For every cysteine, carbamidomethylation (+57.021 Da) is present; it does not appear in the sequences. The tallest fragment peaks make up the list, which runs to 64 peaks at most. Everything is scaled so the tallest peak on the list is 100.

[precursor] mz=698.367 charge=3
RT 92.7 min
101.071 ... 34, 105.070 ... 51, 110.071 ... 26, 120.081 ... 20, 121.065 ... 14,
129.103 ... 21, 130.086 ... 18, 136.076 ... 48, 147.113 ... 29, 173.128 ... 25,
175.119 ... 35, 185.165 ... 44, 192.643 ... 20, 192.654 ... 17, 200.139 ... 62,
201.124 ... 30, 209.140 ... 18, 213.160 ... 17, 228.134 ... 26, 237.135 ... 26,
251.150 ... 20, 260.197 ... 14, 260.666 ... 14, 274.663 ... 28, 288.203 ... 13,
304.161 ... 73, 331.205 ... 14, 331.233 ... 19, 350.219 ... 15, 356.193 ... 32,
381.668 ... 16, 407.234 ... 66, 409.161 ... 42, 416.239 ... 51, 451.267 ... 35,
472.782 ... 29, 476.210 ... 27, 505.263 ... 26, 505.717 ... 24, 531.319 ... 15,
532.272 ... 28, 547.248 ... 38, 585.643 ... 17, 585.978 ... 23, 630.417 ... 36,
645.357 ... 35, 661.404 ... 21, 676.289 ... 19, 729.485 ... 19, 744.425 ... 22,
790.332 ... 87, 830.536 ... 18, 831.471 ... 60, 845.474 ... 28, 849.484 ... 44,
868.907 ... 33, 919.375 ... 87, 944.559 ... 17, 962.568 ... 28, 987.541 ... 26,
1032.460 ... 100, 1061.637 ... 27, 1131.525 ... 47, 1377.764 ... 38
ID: HIVTPLTSLVIENEAGDER (confidence 0.99)
Mods: none | Formula: C90H149N25O32 | Matched intensity: 52% | Source protein: Inter-alpha-trypsin inhibitor heavy chain H2 (ITIH2, P19823) | Position in protein: 620-638 | Observed mass: 2092.079 Da | Order not fixed by the main ion series: H1-I2, T7-S8, G16-D17
Annotated peaks:
m/z 1032.460: y9
m/z 790.332: y7
m/z 919.375: y8
m/z 304.161: y2
m/z 831.471: b8-H2O
m/z 416.239: b8-H2O²⁺
m/z 1131.525: y10
m/z 185.165: int. IV-CO
m/z 849.484: b8
m/z 547.248: y5
m/z 451.267: b4
m/z 175.119: y1
m/z 201.124: int. VT
m/z 472.782: b9-H2O²⁺
m/z 962.568: b9
m/z 274.663: b5²⁺
m/z 476.210: y4
m/z 1061.637: b10
m/z 110.071: immonium H
m/z 173.128: int. VT-CO
m/z 661.404: b6
m/z 251.150: b2
m/z 676.289: y6
m/z 213.160: int. IV
m/z 944.559: b9-H2O
m/z 350.219: b3
m/z 531.319: b10²⁺
m/z 331.205: b6²⁺

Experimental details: Sample: Homo sapiens. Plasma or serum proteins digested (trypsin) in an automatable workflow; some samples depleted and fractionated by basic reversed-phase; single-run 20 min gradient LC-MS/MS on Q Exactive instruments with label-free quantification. Sample details: extract: depleted plasma, basic reversed-phase peptide fraction; fraction: 2. Fragmented by HCD.